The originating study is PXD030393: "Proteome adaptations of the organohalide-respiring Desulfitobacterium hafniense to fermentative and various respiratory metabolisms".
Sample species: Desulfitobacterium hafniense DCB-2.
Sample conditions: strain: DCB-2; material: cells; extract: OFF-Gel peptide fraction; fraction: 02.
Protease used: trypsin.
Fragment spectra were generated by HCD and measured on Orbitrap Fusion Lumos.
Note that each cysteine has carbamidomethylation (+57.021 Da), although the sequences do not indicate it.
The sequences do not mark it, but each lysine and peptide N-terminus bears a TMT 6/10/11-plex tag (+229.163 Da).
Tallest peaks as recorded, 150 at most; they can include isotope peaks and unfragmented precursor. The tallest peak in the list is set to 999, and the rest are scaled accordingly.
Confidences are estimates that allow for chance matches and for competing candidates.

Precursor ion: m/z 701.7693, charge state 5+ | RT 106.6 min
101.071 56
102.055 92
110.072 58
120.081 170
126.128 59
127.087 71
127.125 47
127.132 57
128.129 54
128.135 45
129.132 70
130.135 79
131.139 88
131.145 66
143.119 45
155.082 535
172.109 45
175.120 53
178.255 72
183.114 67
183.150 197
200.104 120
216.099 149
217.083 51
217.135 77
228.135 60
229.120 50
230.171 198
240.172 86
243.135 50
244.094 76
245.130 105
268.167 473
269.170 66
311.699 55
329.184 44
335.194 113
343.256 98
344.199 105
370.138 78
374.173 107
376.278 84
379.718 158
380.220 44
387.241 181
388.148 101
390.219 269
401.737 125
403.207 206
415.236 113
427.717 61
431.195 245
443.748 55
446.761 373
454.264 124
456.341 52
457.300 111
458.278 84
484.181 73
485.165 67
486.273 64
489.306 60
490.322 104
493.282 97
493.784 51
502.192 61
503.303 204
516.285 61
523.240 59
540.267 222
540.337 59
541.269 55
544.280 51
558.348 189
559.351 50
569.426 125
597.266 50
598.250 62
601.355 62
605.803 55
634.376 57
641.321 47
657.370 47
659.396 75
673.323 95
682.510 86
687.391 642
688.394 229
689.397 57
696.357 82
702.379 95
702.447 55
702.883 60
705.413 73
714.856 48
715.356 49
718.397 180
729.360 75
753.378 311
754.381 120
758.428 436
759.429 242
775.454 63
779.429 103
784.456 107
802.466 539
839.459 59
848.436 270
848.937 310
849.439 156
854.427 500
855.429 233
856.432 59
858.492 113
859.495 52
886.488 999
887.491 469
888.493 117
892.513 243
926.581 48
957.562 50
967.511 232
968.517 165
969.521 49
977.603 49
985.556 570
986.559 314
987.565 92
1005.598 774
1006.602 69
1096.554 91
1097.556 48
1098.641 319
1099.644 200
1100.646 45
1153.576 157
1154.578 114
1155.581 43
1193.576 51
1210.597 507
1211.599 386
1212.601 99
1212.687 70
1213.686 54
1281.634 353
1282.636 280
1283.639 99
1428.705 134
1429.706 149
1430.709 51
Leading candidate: INTEAQVLNTDGNPIPGLFAGGEITGGVHGGNR
ID confidence: secure, 99%
Other candidates: none close
Chemical formula: C148[13C]4H243N44[15N]O50 | Calculated monoisotopic mass: 3503.7960 Da | Error: +4.0 ppm | Bonds covered: 22 of 32 | Protein match: Urocanate reductase (Dhaf_4309, B8FUP4) | Protein positions: 428-460 | Taxon: Desulfitobacterium hafniense | Precursor neutral mass: 3503.810 Da
Peaks accounted for: {"101.07": "immonium Q", "102.06": "immonium E", "110.07": "immonium H", "120.08": "immonium F", "126.13": "tag reporter", "127.09": "int(PG-CO)", "127.13": "tag reporter", "127.13": "tag reporter", "128.13": "tag reporter", "128.14": "tag reporter", "129.13": "tag reporter", "130.14": "tag reporter", "131.14": "tag reporter", "131.15": "tag reporter", "155.08": "int(PG)", "172.11": "int(AQ-CO)", "175.12": "y1", "200.10": "int(AQ)", "216.10": "int(NT)", "217.08": "int(TD)", "228.14": "int(QV)", "230.17": "intact tag", "243.14": "int(EI)", "244.09": "int(GGE)", "268.17": "int(IPG)", "269.17": "int(IPG) isotope", "329.18": "int(LNT)", "343.26": "b1", "388.15": "int(NTDG)", "403.21": "y4", "415.24": "int(PGLF)", "427.72": "y9^2", "457.30": "b2", "486.27": "int(PGLFA)", "523.24": "y5-NH3", "540.27": "y5", "540.34": "b3-H2O", "541.27": "y5 isotope", "558.35": "b3", "559.35": "b3 isotope", "605.80": "y13^2", "641.32": "y14^2", "659.40": "a4", "687.39": "b4", "688.39": "b4 isotope", "689.40": "b4 2nd isotope", "696.36": "y7", "714.86": "y15^2", "715.36": "y15^2 isotope", "753.38": "y8", "754.38": "y8 isotope", "758.43": "b5", "759.43": "b5 isotope", "848.44": "y18^2", "848.94": "y18^2 isotope", "849.44": "y18^2 2nd isotope", "854.43": "y9", "855.43": "y9 isotope", "856.43": "y9 2nd isotope", "858.49": "a6", "859.50": "a6 isotope", "886.49": "b6", "887.49": "b6 isotope", "888.49": "b6 2nd isotope", "957.56": "a7", "967.51": "y10", "968.52": "y10 isotope", "969.52": "y10 2nd isotope", "985.56": "b7", "986.56": "b7 isotope", "987.57": "b7 2nd isotope", "1096.55": "y11", "1097.56": "y11 isotope", "1098.64": "b8", "1099.64": "b8 isotope", "1100.65": "b8 2nd isotope", "1153.58": "y12", "1154.58": "y12 isotope", "1155.58": "y12 2nd isotope", "1193.58": "y13-NH3", "1210.60": "y13", "1211.60": "y13 isotope", "1212.60": "y13 2nd isotope", "1212.69": "b9", "1213.69": "b9 isotope", "1281.63": "y14", "1282.64": "y14 isotope", "1283.64": "y14 2nd isotope", "1428.71": "y15", "1429.71": "y15 isotope", "1430.71": "y15 2nd isotope"}